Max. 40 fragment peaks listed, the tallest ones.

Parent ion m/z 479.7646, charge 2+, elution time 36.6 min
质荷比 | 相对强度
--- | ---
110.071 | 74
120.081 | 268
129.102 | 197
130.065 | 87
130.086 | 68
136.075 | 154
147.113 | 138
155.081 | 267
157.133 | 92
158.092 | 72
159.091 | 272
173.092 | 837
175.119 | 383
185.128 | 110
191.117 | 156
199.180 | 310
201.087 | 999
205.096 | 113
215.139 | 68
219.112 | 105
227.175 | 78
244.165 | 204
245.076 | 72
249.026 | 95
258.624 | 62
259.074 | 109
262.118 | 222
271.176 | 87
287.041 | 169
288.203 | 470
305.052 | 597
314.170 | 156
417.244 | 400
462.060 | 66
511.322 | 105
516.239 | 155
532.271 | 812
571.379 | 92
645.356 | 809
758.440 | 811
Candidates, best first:
1) AELIDELR, near certain, 99%
Theoretical neutral mass: 957.5131 Da
Precursor error: +1.6 ppm
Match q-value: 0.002
Neutral mass: 957.515 Da
Assignments: y1-NH3 158.092, a2 173.092, y1 175.119, internal LI-CO 199.180, b2 201.087, internal LI 227.175, internal DE 245.076, y2-NH3 271.176, y2 288.203, b3 314.170, y3 417.244, y4 532.271, y5 645.356, y6 758.440

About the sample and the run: The digest was prepared with trypsin. Note that the data were acquired on Q Exactive with HCD fragmentation.